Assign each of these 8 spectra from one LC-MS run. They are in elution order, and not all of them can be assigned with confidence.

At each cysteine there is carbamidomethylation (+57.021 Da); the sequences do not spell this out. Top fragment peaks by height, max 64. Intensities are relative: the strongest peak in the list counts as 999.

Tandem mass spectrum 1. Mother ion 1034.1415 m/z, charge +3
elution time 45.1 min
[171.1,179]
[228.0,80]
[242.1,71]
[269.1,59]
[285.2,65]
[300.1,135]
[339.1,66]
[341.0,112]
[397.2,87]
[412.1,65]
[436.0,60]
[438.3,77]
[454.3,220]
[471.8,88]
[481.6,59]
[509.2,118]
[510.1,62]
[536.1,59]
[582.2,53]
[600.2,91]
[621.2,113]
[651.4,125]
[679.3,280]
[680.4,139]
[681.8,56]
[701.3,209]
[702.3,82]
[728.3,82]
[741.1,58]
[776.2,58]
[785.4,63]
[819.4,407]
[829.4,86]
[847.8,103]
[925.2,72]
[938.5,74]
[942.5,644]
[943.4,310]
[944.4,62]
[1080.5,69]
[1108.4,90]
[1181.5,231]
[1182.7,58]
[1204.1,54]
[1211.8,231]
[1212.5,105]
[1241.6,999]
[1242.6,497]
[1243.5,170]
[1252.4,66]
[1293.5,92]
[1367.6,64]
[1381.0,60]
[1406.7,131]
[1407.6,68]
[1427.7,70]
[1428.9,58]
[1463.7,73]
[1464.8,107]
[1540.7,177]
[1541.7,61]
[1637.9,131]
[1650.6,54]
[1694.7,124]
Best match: unassigned

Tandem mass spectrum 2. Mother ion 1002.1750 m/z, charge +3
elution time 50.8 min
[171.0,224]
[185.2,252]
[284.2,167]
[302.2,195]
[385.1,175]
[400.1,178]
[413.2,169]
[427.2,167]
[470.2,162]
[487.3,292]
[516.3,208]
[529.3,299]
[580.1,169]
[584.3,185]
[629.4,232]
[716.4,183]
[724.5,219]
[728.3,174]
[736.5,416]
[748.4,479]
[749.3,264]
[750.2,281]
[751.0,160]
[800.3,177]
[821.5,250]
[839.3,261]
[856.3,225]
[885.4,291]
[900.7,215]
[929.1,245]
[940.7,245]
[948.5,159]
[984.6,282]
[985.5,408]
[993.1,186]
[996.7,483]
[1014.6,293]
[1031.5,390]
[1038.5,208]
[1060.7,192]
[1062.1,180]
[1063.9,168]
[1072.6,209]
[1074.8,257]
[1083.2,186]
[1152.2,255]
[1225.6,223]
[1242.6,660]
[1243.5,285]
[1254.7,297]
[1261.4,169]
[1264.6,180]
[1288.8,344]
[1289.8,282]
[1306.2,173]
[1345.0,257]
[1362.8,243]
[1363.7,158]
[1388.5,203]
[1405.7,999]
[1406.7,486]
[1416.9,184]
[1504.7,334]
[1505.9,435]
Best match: LAIEAGFHHIDSAHVYNNEEQVGLAIR at M+1
Certainty: fair
Annotated peaks: 1405.7 y12+ | 1242.6 y11+ | 1406.7 y12+ 13C | 1288.8 y23++ | 1504.7 y13+ | 529.3 y5+ | 1014.6 y18++ or y9+ | 885.4 y8+ | 1243.5 y11+ 13C | 750.2 b14++ or b20+++ | 839.3 b8+ | 185.2 b2+ | 821.5 y14++ | 940.7 y25+++ | 1362.8 b13+ | 1083.2 y19++ | 800.3 b15++ | 427.2 b4+ | 1363.7 b13+ 13C

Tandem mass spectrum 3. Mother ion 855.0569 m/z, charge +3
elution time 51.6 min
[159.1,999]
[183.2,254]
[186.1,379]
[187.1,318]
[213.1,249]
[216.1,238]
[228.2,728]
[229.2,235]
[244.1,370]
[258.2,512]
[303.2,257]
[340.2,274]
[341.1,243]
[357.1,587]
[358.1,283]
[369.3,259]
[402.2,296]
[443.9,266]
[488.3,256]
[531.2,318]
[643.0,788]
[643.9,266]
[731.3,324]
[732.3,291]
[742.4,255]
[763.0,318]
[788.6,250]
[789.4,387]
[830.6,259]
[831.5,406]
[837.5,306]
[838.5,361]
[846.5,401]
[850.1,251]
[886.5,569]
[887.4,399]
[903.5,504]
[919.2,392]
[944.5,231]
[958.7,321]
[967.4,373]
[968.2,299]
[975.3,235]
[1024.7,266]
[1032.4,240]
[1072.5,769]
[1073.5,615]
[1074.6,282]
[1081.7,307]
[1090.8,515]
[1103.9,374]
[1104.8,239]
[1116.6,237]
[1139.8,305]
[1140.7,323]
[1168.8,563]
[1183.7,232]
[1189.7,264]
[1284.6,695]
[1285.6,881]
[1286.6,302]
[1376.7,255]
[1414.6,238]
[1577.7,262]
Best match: LNECLQEVYEPDWPGRDEAN[Deamidated]K
Certainty: speculative
Alternative assignments: LNECLQEVYEPDWPGRDEANK at M+1 (speculative); LNECLQ[Deamidated]EVYEPDWPGRDEANK (speculative)
Annotated peaks (best match): 159.1 immonium W | 1285.6 y11+ | 228.2 b2+ | 1073.5 y9+ | 357.1 b3+ | 1168.8 y19++ | 903.5 y15++ | 789.4 y13++ | 1103.9 y18++ | 967.4 y16++ | 244.1 y2-H2O+ | 1286.6 y11+ 13C | 1074.6 y9+ 13C | 340.2 b3-NH3+ | 1577.7 y13+ | 1414.6 y12+

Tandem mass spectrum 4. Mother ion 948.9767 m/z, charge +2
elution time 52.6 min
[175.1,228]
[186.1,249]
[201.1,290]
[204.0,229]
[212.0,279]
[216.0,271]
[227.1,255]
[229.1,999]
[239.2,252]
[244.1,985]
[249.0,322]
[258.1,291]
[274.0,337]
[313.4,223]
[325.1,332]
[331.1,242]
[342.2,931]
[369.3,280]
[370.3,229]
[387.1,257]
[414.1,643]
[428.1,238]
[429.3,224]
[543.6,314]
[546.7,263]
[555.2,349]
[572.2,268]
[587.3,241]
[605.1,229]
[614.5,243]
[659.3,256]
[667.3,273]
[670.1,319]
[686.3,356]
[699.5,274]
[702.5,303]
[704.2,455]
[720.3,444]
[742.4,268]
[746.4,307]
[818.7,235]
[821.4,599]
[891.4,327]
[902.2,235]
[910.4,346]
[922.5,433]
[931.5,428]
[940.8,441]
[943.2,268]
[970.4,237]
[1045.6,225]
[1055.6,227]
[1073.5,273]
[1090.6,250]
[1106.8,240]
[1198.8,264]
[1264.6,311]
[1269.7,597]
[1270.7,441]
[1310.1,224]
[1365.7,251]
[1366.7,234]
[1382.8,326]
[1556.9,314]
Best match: NNLFTSSAGYR[Deamidated]AAEGIPK
Certainty: tentative
Annotated peaks: 229.1 b2+ | 244.1 y2+ | 342.2 b3+ | 414.1 y4+ | 940.8 parent-NH3++ | 325.1 b3-NH3+ | 543.6 y5+ | 746.4 b7-H2O+ | 201.1 a2+ | 212.0 b2-NH3+ | 667.3 y7-H2O+ | 742.4 b14++ | 572.2 b5-H2O+ | 659.3 b6-H2O+ | 227.1 y2-NH3+ | 614.5 y6+ | 1055.6 b10+ | 1045.6 y10-NH3+

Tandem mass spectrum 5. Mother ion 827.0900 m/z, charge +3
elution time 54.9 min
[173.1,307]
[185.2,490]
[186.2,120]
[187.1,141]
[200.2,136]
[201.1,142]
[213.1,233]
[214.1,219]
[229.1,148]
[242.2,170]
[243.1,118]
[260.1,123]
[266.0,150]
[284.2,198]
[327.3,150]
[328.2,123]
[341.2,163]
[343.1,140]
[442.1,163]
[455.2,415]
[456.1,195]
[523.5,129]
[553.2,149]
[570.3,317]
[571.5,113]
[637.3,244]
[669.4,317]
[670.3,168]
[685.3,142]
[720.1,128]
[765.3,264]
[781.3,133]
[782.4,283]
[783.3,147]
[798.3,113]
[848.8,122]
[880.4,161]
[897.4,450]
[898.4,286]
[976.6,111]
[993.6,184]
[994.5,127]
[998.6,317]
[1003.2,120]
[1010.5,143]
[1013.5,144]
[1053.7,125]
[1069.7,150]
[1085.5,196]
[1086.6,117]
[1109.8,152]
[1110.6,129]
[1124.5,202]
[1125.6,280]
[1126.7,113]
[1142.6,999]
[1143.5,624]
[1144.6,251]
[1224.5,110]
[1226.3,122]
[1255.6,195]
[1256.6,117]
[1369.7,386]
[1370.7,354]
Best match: VLQN[Deamidated]NNVDLVNIGSTDIVDGNHK
Certainty: speculative
Alternative assignments: VLQNNNVDLVNIGSTDIVDGNHK at M+1 (speculative); VLQNN[Deamidated]NVDLVNIGSTDIVDGNHK (speculative); VLQNNN[Deamidated]VDLVNIGSTDIVDGNHK (speculative)
Protein match: Dystrophin (DMD, P11532)
Annotated peaks (best match): 1142.6 y11+ | 1143.5 y11+ 13C | 185.2 a2+ | 897.4 y8+ | 455.2 y4+ | 1369.7 y13+ | 1370.7 y13+ 13C | 570.3 y5+ or b5+ | 669.4 b12++ or y6+ | 998.6 y9+ | 782.4 y7+ | 765.3 b7-H2O+ or y7-NH3+ | 213.1 b2+ | 1124.5 y11-H2O+ | 284.2 y2+ | 1085.5 y10+ | 1255.6 y12+ | 993.6 b9-H2O+ | 341.2 b3+ | 880.4 b8-H2O+ or y8-NH3+ | 553.2 y5-NH3+ or b5-NH3+ | 783.3 y7+ 13C | 1013.5 b19++ | 685.3 y13++ | 1086.6 y10+ 13C | 1256.6 y12+ 13C | 1224.5 b11+

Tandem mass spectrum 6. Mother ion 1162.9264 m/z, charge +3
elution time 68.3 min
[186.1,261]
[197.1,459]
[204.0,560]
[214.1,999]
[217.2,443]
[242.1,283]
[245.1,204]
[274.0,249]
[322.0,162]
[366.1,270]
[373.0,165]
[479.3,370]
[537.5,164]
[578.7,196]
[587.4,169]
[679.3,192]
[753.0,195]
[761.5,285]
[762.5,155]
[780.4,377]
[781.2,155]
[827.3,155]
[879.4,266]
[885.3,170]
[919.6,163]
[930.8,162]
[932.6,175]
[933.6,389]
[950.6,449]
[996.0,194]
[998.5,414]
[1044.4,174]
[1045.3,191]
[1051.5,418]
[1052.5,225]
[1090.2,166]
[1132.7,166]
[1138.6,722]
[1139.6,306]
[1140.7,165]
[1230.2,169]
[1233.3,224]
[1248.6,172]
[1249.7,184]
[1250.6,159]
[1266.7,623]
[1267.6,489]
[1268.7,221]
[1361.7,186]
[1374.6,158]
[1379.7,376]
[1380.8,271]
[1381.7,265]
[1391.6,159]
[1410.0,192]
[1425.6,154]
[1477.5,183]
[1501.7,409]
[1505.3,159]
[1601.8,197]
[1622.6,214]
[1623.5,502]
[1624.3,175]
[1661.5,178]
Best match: QIPFPSGTPLHANSMVSENVIQSTAVTTVSSGTK at M+1
Certainty: good
Modified residues: none
Protein match: Aminoacyl tRNA synthase complex-interacting multifunctional protein 1 (AIMP1, Q12904)
Order taken from the database: Q1-I2, P3-V20, T28-V29, S30-K34
Annotated peaks: 214.1 a2+ | 1138.6 y12+ | 1266.7 y13+ | 1267.6 y13+ 13C | 950.6 y10+ | 1051.5 y11+ | 780.4 y8+ | 1379.7 y14+ | 479.3 y5+ | 1139.6 y12+ 13C | 242.1 b2+ | 1380.8 y14+ 13C | 879.4 y9+ | 1052.5 y11+ 13C | 1622.6 y32++ | 679.3 y7+ | 1361.7 y14-H2O+ | 1661.5 b33-H2O++ | 1248.6 y13-H2O+ | 781.2 y8+ 13C

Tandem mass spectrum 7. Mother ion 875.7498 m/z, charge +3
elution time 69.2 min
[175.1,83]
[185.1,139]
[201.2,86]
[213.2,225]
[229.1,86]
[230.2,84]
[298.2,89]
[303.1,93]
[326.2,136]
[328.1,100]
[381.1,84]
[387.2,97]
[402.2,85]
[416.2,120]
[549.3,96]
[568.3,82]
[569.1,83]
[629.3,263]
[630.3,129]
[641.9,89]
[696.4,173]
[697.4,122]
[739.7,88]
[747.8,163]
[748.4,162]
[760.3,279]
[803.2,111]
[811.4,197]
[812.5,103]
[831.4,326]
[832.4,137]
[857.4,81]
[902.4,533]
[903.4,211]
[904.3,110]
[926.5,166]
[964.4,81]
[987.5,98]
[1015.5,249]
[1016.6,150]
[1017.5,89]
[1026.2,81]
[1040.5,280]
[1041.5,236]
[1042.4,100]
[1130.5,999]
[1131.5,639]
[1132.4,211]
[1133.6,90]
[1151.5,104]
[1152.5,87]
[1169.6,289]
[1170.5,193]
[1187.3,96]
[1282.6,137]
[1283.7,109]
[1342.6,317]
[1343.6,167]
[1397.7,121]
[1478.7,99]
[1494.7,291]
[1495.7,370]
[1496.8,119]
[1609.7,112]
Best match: RDDLEMAALDPDLENDDFFVRK at M+1
Certainty: firm
Modified residues: none
Protein match: LIM domain only protein 7 (LMO7, Q8WWI1)
Order taken from the database: R1-D3, L4-E5, R21-K22
Annotated peaks: 1130.5 b10+ | 1131.5 b10+ 13C | 902.4 b8+ | 831.4 b7+ | 1342.6 b12+ | 1494.7 y12+ | 1169.6 y9+ | 1040.5 y8+ | 760.3 b6+ | 629.3 b5+ | 1015.5 b9+ | 1041.5 y8+ 13C | 903.4 b8+ 13C | 811.4 y6+ | 1170.5 y9+ 13C | 696.4 y5+ | 1343.6 b12+ 13C | 926.5 y7+ | 747.8 y12++ | 1016.6 b9+ 13C | 1282.6 y10+ | 832.4 b7+ 13C | 630.3 b5+ 13C | 1397.7 y11+ | 416.2 b7++ | 1609.7 y13+ | 1283.7 y10+ 13C | 1151.5 y9-H2O+ | 812.5 y6+ 13C | 987.5 a9+ | 387.2 b3+ | 549.3 y4+ | 303.1 y2+ | 641.9 y10++ | 402.2 y3+

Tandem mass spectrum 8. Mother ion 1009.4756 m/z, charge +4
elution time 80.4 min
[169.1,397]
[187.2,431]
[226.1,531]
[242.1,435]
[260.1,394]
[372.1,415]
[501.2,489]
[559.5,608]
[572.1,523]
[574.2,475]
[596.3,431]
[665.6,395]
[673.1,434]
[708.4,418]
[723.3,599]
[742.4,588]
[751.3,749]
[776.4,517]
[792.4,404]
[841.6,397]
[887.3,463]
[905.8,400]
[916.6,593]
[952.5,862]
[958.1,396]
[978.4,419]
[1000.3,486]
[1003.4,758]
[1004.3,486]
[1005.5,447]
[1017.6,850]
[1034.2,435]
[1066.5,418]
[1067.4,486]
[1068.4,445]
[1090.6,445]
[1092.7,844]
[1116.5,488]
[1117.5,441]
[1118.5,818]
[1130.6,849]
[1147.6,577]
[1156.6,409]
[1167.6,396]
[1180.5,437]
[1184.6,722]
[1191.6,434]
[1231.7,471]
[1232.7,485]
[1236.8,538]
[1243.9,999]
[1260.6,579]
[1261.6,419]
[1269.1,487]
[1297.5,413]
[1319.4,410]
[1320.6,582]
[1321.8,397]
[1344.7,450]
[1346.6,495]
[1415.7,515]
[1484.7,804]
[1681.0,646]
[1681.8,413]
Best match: VTNGEHLPADLISLSSSEPQ[Deamidated]AMCYIETSNLDGETNLK
Certainty: tentative
Alternative assignments: VTNGEHLPADLISLSSSEPQAMCYIETSNLDGETNLK at M+1 (tentative)
The 1 Da shift has two readings: isotope or deamidation.
Protein match: Phospholipid-transporting ATPase IA (ATP8A1, Q9Y2Q0)
Annotated peaks (best match): 1003.4 y9+ | 751.3 b7+ | 1320.6 y12+ | 1260.6 b12+ | 1147.6 b11+ | 776.4 y7+ | 501.2 b5+ | 1004.3 y9+ 13C | 1344.7 y24++ | 1090.6 y10+ | 1191.6 y11+ | 1261.6 b12+ 13C | 372.1 b4+ | 260.1 y2+

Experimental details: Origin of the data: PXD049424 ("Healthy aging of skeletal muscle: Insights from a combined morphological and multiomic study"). The analysed material came from Homo sapiens. Conditions of this sample: material: skeletal muscle biopsy; clinical group: healthy (no neuromuscular disorder); extract: whole tissue protein lysate, tryptic digest. Proteolytic enzyme: trypsin. The measurements used Orbitrap Fusion Lumos as the mass spectrometer and HCD for fragmentation. Low-resolution MS/MS; allow 0.5 m/z on fragment masses.